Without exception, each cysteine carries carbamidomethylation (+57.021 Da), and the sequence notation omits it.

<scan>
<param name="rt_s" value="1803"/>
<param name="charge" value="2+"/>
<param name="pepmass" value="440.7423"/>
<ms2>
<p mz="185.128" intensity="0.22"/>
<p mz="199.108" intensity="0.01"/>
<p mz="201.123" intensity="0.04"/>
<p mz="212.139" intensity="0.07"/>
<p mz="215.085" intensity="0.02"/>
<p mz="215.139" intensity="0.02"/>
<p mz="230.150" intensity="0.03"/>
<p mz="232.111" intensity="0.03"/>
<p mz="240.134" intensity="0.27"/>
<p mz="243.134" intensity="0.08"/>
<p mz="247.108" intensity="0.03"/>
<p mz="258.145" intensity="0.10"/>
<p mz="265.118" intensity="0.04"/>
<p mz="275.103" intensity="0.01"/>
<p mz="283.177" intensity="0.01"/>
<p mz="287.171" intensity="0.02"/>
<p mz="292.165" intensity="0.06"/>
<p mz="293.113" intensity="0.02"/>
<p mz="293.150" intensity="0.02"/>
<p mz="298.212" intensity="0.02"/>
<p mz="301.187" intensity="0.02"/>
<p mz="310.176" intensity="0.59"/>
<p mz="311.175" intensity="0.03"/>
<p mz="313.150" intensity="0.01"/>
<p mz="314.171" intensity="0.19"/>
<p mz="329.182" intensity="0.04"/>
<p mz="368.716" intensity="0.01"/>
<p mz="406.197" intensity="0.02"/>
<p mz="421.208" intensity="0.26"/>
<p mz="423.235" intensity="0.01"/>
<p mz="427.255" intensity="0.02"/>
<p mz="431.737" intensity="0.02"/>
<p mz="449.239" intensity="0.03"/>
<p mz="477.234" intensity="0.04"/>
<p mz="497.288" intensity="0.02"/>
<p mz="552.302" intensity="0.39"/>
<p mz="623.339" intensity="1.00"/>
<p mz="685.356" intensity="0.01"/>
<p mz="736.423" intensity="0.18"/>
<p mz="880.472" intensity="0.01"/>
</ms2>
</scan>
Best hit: GSIAIEYK
Estimated confidence: 0.99
Mods: none; Formula: C40H65N9O13; Monoisotopic mass: 879.4702 Da; Error: -0.2 ppm; Intensity explained: 93%; Bonds covered: 4 of 7; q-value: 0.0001; From protein: NADH-ubiquinone oxidoreductase chain 4L (CTHT_m000360, G1DJA2); Location: 82-89; Organism: Chaetomium thermophilum; Measured neutral mass: 879.470 Da; Stretches of unproven order: G1-S2, I5-E6, Y7-K8
Fragment annotation: 185.128 (internal IA), 201.123 (internal SI), 215.139 (internal IE-CO), 230.150 (a3), 240.134 (b3-H2O), 243.134 (internal IE), 258.145 (b3), 265.118 (internal EY-CO), 275.103 (internal EY-H2O), 292.165 (y2-H2O), 293.113 (internal EY), 293.150 (y2-NH3), 298.212 (internal IAI), 301.187 (a4), 310.176 (y2), 314.171 (internal AIE), 329.182 (b4), 368.716 (y6++), 406.197 (internal IEY), 421.208 (y3-H2O), 427.255 (internal IAIE), 431.737 (parent-H2O++), 477.234 (internal AIEY), 552.302 (y4), 623.339 (y5), 736.423 (y6), 880.472 (parent)

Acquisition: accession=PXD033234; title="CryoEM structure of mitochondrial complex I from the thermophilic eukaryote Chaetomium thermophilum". Sample from Thermochaetoides thermophila. Recorded for this sample: material: purified mitochondrial complex I. Proteins were cut into peptides with trypsin. Fragment spectra were generated by HCD and measured on Orbitrap Fusion Lumos.